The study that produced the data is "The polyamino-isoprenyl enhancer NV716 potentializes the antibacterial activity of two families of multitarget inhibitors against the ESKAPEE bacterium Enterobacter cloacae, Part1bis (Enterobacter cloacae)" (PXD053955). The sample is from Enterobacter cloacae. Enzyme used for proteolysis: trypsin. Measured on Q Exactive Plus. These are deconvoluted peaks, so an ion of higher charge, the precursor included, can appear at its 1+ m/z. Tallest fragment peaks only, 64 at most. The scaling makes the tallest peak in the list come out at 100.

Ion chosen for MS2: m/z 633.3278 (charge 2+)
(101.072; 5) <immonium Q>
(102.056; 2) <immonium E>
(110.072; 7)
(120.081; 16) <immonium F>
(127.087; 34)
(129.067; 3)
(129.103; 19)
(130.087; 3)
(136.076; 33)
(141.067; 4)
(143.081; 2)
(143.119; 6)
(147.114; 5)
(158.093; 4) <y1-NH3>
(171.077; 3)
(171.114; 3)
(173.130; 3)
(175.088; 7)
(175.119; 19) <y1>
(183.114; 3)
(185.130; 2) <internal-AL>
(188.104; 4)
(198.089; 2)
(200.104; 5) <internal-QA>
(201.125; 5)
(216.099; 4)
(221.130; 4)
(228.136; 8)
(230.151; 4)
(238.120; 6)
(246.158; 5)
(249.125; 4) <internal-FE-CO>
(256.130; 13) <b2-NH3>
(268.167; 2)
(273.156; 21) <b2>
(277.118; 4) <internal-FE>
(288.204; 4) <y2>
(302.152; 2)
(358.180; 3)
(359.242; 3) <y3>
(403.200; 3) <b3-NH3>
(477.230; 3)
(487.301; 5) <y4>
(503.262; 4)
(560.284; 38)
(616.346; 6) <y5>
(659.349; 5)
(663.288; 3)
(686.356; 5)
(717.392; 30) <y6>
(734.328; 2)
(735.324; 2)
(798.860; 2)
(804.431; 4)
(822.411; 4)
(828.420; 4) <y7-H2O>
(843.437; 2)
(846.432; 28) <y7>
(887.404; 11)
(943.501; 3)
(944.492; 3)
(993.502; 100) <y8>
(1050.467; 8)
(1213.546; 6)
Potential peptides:
1. TK[Carbamyl]FETEQALR: 90%
Calculated mass: 1264.6412 Da
Precursor mass error: -0.1 ppm
Explained intensity: 49%
Protein: Keratin, type I cytoskeletal 17 (KRT17, Q04695)
Location: 171-180
Measured neutral mass: 1264.641 Da
Residues whose order the peaks leave open: T1-K2